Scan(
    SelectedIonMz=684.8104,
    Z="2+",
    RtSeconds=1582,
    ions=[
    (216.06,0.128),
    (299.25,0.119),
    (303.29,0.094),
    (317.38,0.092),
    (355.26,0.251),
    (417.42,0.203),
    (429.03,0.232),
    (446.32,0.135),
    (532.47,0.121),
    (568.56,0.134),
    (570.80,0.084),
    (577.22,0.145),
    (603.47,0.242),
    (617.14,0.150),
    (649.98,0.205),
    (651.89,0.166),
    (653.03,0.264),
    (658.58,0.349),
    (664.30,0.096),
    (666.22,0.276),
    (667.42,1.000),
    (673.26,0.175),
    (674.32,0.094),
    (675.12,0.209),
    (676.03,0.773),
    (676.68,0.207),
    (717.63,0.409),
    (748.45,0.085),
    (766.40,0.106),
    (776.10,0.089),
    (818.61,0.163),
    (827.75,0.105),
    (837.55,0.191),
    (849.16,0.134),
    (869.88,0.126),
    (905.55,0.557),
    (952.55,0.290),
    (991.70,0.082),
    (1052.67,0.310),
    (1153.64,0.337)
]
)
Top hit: SQTFSTNADNQR
How sure: 0.99
Modifications: none
Molecular formula: C54H85N19O23
Calculated mass: 1367.6066 Da
Precursor mass error: -0.2 ppm
Backbone bonds with an ion: 9 of 11
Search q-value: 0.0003
Organism: Trypanosoma brucei
Measured neutral mass: 1367.606 Da
Ions assigned:
y2+ 303.29
y3+ 417.42
y4+ 532.47
y5+ 603.47
y6+ 717.63
y7+ 818.61
y8+ 905.55
y9+ 1052.67
y10+ 1153.64
b3+ 317.38
b7+ 766.40
b8+ 837.55
b9+ 952.55
y10-H2O++ 568.56
b3-H2O+ 299.25
b4-H2O+ 446.32
b7-H2O+ 748.45
parent-H2O++ 676.03

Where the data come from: The material is from Trypanosoma brucei. The sample: material: bloodstream-form cells, affinity-purified protein complexes; extract: tandem affinity purification eluate. The sample was digested using trypsin. Run on LTQ Orbitrap, fragmented with CID. The fragment scans are low resolution (about ±0.5 m/z).